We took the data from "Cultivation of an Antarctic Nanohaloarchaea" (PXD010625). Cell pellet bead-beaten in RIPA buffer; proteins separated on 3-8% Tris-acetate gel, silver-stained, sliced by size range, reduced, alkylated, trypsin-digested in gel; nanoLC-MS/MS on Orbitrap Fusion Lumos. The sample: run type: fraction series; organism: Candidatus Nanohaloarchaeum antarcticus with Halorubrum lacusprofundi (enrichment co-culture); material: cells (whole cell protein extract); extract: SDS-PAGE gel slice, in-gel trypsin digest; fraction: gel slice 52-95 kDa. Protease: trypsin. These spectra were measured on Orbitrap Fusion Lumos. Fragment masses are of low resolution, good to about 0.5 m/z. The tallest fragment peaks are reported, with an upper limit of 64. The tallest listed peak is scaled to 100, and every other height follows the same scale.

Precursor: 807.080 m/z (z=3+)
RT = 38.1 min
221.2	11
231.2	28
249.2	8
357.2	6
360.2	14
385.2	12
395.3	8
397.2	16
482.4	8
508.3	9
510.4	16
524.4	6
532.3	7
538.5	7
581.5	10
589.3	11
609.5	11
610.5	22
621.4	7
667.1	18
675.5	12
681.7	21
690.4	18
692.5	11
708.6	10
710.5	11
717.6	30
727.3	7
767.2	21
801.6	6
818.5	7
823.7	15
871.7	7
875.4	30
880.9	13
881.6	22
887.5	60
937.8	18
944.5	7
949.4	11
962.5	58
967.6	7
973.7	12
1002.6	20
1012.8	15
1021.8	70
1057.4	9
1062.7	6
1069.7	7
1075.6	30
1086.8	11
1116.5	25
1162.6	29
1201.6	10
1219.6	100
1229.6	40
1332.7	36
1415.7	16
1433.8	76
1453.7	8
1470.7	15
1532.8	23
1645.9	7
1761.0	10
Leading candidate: FTEPAIDLVTLGSLSGQTGHYGR (prob. 0.99)
Modified residues: none
Elemental formula: C107H167N29O35
Matched intensity: 72%
Precursor neutral mass: 2418.218 Da
Fragment assignments:
  395.3 y3
  532.3 y4
  589.3 y5
  690.4 y6
  818.5 y7
  875.4 y8
  962.5 y9
  1075.6 y10
  538.5 y10++
  1162.6 y11
  1219.6 y12
  610.5 y12++
  1332.7 y13
  667.1 y13++
  1433.8 y14
  717.6 y14++
  1532.8 y15
  767.2 y15++
  1645.9 y16
  823.7 y16++
  1761.0 y17
  880.9 y17++
  937.8 y18++
  1021.8 y20++
  681.7 y20+++
  249.2 b2
  887.5 b8
  801.6 b16++
  1201.6 y12-H2O
  1415.7 y14-H2O
  708.6 y14-H2O++
  231.2 b2-H2O
  360.2 b3-H2O
  1069.7 b10-H2O
  221.2 a2
  1012.8 y20-H2O++ or b20++